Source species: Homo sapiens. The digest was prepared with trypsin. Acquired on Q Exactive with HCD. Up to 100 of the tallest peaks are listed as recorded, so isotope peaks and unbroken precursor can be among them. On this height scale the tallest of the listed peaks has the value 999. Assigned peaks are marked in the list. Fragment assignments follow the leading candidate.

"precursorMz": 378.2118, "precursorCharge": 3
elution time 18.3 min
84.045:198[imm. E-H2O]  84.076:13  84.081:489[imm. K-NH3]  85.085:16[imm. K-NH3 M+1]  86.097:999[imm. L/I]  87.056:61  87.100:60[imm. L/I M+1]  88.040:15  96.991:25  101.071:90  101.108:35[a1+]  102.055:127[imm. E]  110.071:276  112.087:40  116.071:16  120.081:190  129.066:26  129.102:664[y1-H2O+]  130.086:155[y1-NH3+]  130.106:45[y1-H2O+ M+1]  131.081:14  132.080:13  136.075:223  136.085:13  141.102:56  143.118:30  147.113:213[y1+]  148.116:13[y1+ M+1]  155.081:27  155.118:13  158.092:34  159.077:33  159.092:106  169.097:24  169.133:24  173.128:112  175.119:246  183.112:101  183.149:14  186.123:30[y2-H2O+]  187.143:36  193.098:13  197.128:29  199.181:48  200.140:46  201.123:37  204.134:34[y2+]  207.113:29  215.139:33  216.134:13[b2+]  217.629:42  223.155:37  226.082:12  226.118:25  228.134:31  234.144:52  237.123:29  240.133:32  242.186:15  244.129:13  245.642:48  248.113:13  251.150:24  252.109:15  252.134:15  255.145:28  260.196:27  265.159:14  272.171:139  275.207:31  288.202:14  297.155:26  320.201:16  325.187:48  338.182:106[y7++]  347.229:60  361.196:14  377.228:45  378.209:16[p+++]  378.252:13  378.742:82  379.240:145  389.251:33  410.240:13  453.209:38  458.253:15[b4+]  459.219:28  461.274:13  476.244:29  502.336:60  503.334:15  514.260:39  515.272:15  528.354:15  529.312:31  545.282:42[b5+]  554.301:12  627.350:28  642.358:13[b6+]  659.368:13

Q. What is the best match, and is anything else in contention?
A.
  KSLESPLSSGK, probable

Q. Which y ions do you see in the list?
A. y1, y2 and y7.

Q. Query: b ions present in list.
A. b2, b4, b5 and b6.

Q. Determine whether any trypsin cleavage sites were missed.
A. 1 altogether: after K1.